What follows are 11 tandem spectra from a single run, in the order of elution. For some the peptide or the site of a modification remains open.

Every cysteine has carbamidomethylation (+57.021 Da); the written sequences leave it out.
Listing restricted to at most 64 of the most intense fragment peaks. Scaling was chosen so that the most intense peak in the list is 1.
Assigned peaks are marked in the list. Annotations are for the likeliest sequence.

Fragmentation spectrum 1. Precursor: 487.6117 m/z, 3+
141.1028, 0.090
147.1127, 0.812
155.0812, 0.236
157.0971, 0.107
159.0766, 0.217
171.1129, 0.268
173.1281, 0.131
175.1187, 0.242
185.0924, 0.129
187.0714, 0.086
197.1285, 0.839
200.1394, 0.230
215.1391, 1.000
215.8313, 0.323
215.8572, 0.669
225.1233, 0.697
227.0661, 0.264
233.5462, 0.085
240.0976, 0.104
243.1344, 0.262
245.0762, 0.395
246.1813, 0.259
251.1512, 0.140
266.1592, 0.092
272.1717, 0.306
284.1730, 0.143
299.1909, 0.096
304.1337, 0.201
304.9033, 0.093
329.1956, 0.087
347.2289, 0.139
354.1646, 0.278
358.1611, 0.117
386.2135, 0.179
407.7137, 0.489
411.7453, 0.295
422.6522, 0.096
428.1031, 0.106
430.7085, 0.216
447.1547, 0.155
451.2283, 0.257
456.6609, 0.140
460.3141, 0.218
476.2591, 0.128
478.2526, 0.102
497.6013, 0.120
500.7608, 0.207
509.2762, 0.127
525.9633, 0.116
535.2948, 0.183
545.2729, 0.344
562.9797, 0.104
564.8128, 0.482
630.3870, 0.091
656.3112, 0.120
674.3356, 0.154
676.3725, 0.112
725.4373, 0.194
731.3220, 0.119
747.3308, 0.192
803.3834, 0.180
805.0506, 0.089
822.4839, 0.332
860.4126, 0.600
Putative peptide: not identified
Precursor neutral mass: 1459.813 Da

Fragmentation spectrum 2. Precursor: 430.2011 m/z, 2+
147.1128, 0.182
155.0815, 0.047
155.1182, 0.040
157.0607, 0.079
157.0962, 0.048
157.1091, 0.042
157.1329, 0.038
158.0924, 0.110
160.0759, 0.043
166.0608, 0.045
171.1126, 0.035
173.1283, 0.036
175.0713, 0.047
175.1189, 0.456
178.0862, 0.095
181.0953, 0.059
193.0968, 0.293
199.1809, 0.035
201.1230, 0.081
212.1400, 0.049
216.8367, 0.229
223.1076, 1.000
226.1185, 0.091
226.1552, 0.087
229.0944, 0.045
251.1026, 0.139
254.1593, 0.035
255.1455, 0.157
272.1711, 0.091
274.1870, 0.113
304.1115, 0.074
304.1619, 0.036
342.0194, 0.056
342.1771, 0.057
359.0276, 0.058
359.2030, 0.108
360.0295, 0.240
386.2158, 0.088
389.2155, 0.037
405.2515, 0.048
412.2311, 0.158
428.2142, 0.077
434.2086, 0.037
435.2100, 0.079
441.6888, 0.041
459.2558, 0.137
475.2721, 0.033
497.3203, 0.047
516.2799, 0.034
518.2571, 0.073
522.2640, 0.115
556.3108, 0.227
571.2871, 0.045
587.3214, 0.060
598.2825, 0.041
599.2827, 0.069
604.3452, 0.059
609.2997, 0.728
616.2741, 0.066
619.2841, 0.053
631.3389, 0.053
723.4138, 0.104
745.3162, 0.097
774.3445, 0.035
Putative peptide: no confident match
Precursor neutral mass: 858.388 Da

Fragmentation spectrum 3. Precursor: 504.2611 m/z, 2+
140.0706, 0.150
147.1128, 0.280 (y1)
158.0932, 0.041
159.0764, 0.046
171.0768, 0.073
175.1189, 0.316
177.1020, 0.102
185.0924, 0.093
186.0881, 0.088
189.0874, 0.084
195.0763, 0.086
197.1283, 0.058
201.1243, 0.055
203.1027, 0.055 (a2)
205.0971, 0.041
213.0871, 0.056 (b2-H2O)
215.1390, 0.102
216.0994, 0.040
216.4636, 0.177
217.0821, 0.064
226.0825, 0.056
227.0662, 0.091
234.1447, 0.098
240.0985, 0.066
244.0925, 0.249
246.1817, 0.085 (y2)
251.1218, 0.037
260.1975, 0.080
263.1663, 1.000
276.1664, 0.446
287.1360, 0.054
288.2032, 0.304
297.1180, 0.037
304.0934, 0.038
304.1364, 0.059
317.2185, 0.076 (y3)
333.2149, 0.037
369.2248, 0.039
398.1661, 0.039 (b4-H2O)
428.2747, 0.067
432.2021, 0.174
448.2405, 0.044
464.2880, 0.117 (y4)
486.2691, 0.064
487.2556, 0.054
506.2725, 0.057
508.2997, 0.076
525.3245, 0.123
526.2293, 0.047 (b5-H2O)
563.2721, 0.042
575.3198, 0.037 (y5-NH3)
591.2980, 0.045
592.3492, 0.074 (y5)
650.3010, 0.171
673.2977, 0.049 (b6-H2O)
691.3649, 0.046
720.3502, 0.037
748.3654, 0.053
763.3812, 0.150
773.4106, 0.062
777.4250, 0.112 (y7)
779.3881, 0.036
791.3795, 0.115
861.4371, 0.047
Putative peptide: ETGQQFAVK
Certainty: very likely
Formula: C44H70N12O15
Backbone bonds with an ion: 6 of 8
Precursor neutral mass: 1006.508 Da
Likely co-fragmented peptide: DQLSDDVSK, 2+, precursor 503.74. Ions: y2 234.14, b2 244.09, y3 333.21, y4 448.24, y5 563.27, y6 650.30, y7 763.38

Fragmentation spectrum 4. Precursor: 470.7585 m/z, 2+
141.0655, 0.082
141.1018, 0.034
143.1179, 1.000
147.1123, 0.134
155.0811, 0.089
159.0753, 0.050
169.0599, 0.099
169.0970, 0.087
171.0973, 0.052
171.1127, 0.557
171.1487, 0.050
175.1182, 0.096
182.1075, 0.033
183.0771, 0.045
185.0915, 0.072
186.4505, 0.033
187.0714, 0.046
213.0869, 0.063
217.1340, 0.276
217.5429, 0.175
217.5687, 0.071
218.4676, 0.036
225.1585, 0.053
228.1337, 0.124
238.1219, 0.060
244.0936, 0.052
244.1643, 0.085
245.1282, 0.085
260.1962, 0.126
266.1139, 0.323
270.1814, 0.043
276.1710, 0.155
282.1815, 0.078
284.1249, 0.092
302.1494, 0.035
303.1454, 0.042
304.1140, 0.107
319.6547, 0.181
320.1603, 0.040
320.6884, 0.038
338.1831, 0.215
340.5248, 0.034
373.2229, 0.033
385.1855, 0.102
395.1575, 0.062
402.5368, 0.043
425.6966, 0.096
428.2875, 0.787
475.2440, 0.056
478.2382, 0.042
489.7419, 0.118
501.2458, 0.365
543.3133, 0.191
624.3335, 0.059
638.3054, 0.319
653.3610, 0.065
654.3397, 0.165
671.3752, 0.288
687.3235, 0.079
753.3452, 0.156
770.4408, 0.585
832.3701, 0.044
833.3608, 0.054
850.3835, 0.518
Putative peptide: no peptide assigned
Precursor neutral mass: 939.502 Da

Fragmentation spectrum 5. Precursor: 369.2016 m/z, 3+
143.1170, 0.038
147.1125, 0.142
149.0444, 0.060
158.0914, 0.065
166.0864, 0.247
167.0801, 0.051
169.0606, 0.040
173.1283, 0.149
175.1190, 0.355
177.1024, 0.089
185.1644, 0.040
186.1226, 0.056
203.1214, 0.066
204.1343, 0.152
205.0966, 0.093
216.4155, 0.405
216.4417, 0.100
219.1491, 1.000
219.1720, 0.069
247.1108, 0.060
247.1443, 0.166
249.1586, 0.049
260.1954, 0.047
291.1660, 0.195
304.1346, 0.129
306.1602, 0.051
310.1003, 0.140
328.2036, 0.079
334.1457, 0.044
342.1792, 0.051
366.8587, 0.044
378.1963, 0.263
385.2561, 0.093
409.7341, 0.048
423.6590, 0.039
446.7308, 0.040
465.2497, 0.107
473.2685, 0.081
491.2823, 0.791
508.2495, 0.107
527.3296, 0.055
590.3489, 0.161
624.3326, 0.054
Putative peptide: unidentified
Precursor neutral mass: 1104.583 Da

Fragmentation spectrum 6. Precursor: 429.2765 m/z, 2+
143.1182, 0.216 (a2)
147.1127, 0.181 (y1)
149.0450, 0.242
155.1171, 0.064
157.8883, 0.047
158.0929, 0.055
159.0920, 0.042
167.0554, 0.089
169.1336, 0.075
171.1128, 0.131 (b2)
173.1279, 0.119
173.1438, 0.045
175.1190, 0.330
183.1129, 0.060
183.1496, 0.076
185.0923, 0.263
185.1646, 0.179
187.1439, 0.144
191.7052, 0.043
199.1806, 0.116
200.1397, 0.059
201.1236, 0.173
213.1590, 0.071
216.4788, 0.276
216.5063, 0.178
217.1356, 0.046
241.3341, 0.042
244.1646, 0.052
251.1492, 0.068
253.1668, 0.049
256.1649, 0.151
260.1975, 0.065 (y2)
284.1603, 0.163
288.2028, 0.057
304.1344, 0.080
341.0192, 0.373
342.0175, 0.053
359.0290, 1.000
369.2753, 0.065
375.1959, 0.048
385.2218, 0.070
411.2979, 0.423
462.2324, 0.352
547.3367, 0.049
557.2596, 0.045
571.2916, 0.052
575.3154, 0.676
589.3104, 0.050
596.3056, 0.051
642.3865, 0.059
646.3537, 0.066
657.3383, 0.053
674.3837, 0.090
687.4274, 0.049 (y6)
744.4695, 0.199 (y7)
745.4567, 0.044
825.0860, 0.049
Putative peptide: LGNSLLLK
Certainty: toss-up
Precursor neutral mass: 856.538 Da

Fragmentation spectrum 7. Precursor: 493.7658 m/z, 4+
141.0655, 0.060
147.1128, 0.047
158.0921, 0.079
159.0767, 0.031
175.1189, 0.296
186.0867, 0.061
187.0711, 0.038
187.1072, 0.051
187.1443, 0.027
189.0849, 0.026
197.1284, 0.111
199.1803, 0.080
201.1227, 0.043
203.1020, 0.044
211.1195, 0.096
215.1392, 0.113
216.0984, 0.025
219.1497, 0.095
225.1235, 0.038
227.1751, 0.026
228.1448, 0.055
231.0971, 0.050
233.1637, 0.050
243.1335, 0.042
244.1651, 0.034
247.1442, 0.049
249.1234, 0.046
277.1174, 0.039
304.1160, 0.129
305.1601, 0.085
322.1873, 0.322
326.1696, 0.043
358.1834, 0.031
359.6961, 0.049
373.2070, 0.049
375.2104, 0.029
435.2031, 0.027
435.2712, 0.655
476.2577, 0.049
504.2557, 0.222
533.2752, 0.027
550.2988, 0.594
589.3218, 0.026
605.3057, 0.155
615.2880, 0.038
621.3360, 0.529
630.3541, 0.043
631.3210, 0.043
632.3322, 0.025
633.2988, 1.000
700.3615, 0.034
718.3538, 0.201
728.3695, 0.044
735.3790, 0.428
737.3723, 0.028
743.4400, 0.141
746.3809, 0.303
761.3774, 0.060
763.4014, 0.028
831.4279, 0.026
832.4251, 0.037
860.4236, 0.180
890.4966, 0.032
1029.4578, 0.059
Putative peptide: none found
Precursor neutral mass: 1971.034 Da
Several fragments fit a peptide of similar m/z: ARFEELNADLFR, 3+, precursor 494.26. Ions: y1 175.12, b2 228.14, y2 322.19, y3 435.27, b4 504.26, y4 550.30, y5 621.34, b5 633.30, y6 735.38, b6 746.38, b7 860.42

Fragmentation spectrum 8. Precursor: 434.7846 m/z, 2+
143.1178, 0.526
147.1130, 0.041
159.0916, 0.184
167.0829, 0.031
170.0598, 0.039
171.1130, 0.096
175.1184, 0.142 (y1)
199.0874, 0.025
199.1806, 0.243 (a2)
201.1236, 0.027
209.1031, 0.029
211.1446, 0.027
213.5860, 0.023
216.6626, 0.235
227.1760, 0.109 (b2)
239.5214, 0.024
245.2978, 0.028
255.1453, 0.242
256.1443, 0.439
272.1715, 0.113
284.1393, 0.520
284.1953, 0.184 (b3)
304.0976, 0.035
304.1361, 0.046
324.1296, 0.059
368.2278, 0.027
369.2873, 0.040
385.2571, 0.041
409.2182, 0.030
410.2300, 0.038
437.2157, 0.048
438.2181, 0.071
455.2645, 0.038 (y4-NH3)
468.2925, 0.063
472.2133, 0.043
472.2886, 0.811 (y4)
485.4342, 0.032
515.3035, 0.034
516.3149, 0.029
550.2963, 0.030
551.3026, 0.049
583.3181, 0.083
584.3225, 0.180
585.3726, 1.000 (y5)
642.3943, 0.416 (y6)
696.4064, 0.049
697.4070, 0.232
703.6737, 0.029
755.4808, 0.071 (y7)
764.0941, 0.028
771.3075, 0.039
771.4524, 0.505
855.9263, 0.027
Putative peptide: ILGIPLSR
Certainty: very likely
Formula: C40H73N11O10
Backbone bonds with an ion: 5 of 7
Precursor neutral mass: 867.555 Da

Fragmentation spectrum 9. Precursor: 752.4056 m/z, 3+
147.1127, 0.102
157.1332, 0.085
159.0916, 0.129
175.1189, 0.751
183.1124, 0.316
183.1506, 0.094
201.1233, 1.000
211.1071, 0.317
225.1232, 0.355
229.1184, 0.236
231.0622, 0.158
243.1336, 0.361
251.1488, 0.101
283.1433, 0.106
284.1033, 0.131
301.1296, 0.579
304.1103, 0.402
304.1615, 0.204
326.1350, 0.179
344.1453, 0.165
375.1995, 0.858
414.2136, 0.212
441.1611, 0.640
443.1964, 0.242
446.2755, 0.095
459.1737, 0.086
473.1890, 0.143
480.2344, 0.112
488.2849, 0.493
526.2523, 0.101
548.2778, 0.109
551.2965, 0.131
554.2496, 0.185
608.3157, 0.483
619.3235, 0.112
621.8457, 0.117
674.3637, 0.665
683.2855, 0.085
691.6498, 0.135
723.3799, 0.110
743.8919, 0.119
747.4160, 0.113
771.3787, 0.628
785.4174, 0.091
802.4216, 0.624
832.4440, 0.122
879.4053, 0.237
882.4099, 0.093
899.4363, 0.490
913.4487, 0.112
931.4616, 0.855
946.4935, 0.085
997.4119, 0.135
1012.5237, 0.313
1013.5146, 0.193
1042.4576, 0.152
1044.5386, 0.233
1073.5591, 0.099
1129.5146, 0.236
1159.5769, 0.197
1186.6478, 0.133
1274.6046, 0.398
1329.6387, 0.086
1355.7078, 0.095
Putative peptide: not identified
Precursor neutral mass: 2254.195 Da
Several fragments fit a peptide of similar m/z: EVDDLEQWIAER, 2+, precursor 751.86. Ions: y1 175.12, b2 229.12, y2 304.16, b3 344.15, y3 375.20, b4 459.17, y4 488.28, y5 674.36, y6 802.42, y7 931.46, y9 1159.58, y10 1274.60

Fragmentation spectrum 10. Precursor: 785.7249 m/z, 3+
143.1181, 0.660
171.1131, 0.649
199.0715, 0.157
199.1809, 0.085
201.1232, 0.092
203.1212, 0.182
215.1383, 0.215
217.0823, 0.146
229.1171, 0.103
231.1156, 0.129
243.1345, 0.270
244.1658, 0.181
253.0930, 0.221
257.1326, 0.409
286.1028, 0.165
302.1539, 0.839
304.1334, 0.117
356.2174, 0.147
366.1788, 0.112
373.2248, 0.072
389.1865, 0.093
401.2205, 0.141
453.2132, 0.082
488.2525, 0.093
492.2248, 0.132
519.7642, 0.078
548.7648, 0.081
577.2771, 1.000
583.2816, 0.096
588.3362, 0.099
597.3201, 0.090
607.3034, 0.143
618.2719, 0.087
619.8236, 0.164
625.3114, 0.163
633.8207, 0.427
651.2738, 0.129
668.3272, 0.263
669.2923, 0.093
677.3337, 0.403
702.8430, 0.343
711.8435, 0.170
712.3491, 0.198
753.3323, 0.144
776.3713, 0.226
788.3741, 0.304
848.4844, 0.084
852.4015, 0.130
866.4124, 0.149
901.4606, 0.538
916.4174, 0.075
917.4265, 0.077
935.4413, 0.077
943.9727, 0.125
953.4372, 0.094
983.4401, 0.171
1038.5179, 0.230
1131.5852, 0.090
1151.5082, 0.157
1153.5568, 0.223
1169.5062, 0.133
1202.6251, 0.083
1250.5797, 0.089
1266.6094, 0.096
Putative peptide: none found
Precursor neutral mass: 2354.153 Da

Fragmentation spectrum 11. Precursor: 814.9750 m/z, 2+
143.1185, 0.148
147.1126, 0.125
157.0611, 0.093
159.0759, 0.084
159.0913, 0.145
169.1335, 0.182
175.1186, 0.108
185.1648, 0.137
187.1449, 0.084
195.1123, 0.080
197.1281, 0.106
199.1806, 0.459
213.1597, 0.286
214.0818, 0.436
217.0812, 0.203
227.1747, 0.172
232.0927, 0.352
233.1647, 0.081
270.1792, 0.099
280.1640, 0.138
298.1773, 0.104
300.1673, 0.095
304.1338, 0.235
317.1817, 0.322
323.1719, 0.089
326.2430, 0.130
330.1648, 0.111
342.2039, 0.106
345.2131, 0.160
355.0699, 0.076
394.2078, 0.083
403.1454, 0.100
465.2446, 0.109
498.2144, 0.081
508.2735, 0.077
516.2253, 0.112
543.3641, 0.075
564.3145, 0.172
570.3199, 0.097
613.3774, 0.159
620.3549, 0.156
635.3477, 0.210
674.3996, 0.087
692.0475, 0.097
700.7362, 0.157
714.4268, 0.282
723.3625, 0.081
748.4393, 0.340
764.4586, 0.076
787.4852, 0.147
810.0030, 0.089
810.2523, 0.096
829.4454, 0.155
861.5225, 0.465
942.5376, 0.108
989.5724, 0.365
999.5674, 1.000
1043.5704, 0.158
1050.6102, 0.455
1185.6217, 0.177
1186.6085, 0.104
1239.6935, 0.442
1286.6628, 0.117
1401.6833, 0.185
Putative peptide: none found
Precursor neutral mass: 1627.935 Da
Several fragments fit a peptide of similar m/z: LLDTGEPDLMLAALR, 2+, precursor 814.44. Ions: y1 175.12, b2 227.17, b3 342.20, y5 543.36, y6 674.40, y7 787.49, y9 999.57, y11 1185.62

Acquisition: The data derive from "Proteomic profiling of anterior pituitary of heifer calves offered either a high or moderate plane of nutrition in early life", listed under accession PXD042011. Sample organism: Bos taurus. The study asks how an enhanced plane of nutrition in early life affects the anterior pituitary proteome of heifer calves. Calves were fed a high or moderate plane of nutrition from 3 to 21 weeks of age. Anterior pituitary tissue was then harvested for label-free proteomics. The sample: material: anterior pituitary; time: 21 weeks of age. Protein digestion was performed with trypsin. Acquisition details: instrument Q Exactive HF, fragmentation HCD.